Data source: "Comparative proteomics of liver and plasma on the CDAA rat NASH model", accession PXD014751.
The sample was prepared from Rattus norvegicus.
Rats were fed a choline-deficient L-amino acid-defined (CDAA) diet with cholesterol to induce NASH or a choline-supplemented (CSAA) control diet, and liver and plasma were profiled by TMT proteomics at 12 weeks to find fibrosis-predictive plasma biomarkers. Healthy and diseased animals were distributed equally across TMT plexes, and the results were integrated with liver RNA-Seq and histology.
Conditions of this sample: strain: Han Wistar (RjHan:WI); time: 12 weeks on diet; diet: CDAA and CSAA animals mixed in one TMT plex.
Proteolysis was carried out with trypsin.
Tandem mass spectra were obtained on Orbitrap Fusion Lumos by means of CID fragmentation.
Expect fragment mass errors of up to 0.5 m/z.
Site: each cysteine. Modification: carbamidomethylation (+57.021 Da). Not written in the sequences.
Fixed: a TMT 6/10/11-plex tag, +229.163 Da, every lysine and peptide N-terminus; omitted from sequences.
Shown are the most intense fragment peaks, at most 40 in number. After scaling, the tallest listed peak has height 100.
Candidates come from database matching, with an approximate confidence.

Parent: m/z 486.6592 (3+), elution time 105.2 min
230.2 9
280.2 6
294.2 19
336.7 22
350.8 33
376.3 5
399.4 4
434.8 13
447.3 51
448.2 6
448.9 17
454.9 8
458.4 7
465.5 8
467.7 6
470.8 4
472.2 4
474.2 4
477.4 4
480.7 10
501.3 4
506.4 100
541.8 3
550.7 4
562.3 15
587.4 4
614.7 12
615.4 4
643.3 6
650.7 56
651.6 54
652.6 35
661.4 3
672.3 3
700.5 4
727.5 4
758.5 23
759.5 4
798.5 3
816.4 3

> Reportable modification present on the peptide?
No, none to report.

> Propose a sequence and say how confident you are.
KLPVDAK
Probability correct: 0.99

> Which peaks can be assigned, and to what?
376.3: y1
447.3: y2
562.3: y3
661.4: y4
758.5: y5
587.4: b1
294.2: b1^2
700.5: b2
350.8: b2^2
399.4: b3^2
448.9: b4^2
506.4: b5^2
541.8: b6^2
480.7: parent-H2O^3
448.2: y2 13C
759.5: y5 13C

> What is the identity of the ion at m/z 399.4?
At m/z 399.4: b3^2, corresponding to the first 3 residues (KLP), charge 2+.

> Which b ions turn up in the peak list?
b1, b2, b3, b4, b5 and b6.

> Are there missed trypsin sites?
1 missed: after K1.